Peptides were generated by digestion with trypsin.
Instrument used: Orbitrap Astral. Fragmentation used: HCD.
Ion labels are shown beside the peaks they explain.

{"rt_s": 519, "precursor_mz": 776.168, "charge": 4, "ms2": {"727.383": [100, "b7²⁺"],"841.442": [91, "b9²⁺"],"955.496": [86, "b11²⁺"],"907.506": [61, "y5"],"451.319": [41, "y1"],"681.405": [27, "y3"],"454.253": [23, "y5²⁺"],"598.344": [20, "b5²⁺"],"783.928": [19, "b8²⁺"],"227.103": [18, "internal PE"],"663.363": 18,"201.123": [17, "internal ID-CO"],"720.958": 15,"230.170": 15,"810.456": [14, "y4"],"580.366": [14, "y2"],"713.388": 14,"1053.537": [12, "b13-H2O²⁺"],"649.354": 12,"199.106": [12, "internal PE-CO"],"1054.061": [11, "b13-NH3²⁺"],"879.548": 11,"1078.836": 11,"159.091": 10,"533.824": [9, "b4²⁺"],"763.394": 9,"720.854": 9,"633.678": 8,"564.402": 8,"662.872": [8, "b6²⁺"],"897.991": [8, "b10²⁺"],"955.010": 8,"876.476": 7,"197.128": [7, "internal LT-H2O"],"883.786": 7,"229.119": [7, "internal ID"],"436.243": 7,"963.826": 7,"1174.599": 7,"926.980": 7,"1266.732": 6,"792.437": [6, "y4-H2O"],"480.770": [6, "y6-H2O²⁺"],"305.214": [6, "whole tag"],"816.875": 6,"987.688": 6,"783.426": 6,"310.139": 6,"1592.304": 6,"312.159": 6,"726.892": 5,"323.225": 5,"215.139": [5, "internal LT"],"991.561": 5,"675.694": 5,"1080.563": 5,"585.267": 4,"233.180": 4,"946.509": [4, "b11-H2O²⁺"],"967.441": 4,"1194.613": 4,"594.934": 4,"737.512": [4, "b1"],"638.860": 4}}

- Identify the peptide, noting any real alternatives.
  1) (tmtpro)-K(tmtpro)AEEEEEIDIDLTAPETEK(tmtpro): 99%

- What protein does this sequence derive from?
  Purkinje cell protein 4-like protein 1 (PCP4L1, A6NKN8), residues 29 to 47.